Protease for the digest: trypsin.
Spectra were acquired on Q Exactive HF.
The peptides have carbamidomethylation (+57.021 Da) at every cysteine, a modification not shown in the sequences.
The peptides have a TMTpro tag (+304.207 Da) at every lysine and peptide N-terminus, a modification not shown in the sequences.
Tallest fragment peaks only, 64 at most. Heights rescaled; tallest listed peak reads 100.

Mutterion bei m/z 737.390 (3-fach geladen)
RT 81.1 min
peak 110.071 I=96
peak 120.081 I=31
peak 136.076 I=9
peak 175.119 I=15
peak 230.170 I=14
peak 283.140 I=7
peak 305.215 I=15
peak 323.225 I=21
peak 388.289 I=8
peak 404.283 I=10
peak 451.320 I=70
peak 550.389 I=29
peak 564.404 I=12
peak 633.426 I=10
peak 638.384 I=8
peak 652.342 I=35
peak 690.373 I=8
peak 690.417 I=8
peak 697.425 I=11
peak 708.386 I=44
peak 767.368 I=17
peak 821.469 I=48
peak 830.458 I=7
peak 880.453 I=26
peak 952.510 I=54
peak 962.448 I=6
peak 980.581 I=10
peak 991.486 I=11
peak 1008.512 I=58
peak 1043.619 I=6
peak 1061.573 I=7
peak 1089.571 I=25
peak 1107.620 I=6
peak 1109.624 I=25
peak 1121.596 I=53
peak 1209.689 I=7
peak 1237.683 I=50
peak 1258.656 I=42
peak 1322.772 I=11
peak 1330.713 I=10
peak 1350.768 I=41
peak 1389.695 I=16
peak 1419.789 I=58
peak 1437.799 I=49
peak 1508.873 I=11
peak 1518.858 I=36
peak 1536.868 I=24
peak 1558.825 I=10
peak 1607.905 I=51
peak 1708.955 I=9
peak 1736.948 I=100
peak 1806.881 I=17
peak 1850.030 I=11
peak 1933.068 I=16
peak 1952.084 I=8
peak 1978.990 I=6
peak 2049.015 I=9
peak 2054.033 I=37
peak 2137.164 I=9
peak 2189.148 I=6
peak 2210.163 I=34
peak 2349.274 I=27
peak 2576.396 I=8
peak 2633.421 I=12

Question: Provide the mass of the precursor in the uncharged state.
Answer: 2209.148 Da, calculated as (m/z − 1.00728) × 3.

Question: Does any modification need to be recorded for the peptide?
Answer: The answer is no.

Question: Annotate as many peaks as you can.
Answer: y1 +R (175.119), y5 (652.342), y6 +D (767.368), y7 +L (880.453), y8 +Q (1008.512), y9 +L (1121.596), y10 +H (1258.656), y11 +M (1389.695), b4 (708.386), b5 +L (821.469), b6 +M (952.510), b7 +H (1089.571), b9 +LQ (1330.713), b11 +LD (1558.825), y8-17 (991.486), b4-18 (690.373), a7 (1061.573), precursor (2210.163), Imm-H (110.071), Imm-Y (136.076), tag ion (305.215)

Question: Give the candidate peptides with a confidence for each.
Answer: STSQLMHLQLDYINSR
Estimated confidence: confident, 99%

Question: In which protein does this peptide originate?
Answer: Constitutive coactivator of peroxisome proliferator-activated receptor gamma (Fam120b, A0A0G2K8J8), residues 630 to 645 (not unique: other genes encoding it, 1).

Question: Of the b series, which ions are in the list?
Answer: b4, b5, b6, b7, b9 and b11.